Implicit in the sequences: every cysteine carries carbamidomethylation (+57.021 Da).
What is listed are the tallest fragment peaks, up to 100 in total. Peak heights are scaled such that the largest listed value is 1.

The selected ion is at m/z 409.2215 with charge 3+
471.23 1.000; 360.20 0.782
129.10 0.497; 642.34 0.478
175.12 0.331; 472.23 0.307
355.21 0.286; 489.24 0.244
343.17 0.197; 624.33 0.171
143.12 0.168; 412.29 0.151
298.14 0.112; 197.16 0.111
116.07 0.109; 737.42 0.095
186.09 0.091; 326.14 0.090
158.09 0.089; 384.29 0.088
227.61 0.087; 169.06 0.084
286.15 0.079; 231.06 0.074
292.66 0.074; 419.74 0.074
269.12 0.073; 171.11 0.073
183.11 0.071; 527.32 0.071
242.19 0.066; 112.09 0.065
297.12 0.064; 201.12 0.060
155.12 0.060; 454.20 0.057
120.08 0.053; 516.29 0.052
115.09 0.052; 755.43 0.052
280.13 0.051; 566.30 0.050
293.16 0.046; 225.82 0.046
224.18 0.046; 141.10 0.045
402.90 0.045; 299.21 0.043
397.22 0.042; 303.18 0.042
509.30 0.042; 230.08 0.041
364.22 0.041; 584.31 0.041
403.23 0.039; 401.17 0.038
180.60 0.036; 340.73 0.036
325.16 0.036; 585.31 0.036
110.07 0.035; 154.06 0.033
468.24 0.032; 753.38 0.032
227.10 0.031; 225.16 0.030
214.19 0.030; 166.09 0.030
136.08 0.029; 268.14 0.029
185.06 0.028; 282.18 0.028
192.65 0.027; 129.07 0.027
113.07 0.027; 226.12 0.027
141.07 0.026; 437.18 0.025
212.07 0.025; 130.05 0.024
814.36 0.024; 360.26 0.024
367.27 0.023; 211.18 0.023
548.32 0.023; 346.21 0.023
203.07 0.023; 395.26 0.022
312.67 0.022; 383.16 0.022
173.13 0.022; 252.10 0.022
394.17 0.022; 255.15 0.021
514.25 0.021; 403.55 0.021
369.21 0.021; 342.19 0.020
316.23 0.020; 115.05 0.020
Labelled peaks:
ion	m/z
imm. R-NH3	112.09
b3-H2O++	141.10
int LG-CO	143.12
y1-NH3	158.09
int LG	171.11
y1	175.12
y3++	180.60
int GQ	186.09
a2	214.19
b2-H2O	224.18
b2-NH3	225.16
b2	242.19
b3-NH3	282.18
y2-NH3	286.15
y5-H2O++	292.66
b3	299.21
y2	303.18
b6++	312.67
y3-H2O	342.19
y3-NH3	343.17
y3	360.20
b7++	369.21
int GIN[Ammonia-loss]D	383.16
a4	384.29
b4-NH3	395.26
prec-NH3+++	403.55
b4	412.29
y4-H2O	471.23
y4	489.24
b5	509.30
y5-H2O	584.31
b6	624.33
b7	737.42
y7	814.36
Plausible peptides:
* KLGIN[Ammonia-loss]DIEGQR (75%)

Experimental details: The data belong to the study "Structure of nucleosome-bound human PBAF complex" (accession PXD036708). Sample organism: Homo sapiens. Conditions of this sample: strain: Expi293F; material: purified recombinant PBAF complex bound to acetylated nucleosome; treatment: DSS cross-linking with ADP-BeF3. Digestion of the proteins employed trypsin. Fragmentation: HCD; instrument: Q Exactive.